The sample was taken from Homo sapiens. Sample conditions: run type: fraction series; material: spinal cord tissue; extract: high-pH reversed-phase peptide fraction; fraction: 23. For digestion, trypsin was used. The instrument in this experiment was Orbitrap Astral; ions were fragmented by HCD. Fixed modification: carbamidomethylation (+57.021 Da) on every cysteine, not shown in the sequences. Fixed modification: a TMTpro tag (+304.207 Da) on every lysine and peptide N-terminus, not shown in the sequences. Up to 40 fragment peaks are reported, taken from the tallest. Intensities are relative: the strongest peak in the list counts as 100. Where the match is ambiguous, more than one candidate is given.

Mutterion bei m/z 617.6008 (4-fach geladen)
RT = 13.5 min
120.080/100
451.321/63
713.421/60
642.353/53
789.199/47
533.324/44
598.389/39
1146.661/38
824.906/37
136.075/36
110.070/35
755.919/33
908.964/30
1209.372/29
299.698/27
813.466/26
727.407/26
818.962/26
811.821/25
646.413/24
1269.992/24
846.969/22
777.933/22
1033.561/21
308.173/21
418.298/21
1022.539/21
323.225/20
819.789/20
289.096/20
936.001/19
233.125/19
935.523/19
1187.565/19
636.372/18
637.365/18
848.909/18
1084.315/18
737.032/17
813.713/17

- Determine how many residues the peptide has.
  A total of 16 residues.

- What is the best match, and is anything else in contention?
  1. EVICQVLHLGTVTDFK: 0.99

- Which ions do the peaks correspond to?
  451.321 y1+
598.389 y2+
299.698 y2++
713.421 y3+
533.324 b2+
646.413 b3+
1033.561 b6+
1146.661 b7+
642.353 b8++
727.407 b10++
777.933 b11++
935.523 b14++
818.962 b12-NH3++
289.096 internal-CQ
308.173 internal-HLG
110.070 H immonium
120.080 F immonium

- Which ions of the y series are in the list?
  y1, y2 and y3.